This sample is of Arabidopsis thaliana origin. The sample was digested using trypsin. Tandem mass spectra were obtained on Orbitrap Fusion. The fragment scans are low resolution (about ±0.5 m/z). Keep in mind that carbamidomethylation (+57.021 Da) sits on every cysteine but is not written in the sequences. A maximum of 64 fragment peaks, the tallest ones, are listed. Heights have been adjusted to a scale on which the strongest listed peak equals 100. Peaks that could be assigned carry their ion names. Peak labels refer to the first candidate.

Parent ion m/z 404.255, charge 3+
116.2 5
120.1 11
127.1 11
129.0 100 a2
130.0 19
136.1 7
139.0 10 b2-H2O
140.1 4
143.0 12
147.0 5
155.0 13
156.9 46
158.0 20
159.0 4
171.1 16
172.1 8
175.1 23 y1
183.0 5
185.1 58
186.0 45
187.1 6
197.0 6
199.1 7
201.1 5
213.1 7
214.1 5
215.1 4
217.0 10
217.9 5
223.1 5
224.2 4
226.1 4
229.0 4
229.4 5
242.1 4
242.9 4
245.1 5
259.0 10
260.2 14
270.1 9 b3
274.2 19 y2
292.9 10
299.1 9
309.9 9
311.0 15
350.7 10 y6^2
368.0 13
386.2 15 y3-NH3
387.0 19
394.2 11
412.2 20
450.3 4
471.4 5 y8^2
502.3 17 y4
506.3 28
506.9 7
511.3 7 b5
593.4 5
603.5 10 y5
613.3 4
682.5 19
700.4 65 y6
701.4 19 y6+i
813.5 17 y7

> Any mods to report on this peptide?
The answer is no.

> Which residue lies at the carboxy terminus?
It is arginine (R).

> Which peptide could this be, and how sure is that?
{"VGIKLPTVEVR": 0.99}

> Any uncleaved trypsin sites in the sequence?
It contains 1, located after K4.

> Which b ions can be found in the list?
b3 and b5.

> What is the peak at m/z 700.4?
The ion y6 accounts for m/z 700.4: the last 6 residues (PTVEVR), charge 1+.